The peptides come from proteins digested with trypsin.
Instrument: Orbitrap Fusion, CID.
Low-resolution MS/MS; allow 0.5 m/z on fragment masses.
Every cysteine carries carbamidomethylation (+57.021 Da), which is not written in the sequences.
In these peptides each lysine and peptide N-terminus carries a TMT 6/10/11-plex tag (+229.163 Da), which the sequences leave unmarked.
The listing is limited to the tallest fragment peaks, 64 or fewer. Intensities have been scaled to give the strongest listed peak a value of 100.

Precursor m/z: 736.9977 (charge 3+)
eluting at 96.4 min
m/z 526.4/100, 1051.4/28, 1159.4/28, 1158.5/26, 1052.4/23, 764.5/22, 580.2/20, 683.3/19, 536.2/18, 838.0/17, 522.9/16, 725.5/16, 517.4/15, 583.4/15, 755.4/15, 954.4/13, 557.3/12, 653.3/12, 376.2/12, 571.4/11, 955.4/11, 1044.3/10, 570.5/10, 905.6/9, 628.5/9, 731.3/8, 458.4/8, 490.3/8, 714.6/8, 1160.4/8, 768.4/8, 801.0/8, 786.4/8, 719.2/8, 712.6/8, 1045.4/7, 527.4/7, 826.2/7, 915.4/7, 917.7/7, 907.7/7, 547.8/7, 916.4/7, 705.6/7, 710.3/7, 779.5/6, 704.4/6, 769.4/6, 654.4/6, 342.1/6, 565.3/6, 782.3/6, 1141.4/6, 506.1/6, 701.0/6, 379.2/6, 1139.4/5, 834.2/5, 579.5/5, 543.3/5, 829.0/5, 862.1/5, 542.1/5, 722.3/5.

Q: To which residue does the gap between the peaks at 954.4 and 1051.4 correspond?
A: Gap: 97.0 | Match: proline (P) | Residue mass: 97.1

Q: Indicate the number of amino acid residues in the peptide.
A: Residues: 16.

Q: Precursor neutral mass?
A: Taking the proton mass 1.00728 off the m/z and then multiplying by 3 gives 2207.971 Da.

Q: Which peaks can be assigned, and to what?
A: {"379.2": "y3", "490.3": "b2", "517.4": "y9-H2O++", "522.9": "b6++", "526.4": "y9++", "583.4": "y10++", "628.5": "b8++", "653.3": "b3", "654.4": "b3 13C", "731.3": "precursor-H2O+++", "768.4": "b4", "786.4": "y6", "915.4": "b5", "954.4": "y8", "1044.3": "b6", "1045.4": "b6 13C", "1051.4": "y9", "1052.4": "y9 13C", "1158.5": "b7"}

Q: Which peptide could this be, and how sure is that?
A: M[Oxidation]LYDM[Oxidation]ENPPADEYFGR - 99%

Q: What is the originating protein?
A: Lipoma-preferred partner (LPP, Q93052), residues 400 to 415.

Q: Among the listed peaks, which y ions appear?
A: y3, y6, y8, y9 and y10.

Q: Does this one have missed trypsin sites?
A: None.

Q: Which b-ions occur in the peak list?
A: b2, b3, b4, b5, b6, b7 and b8.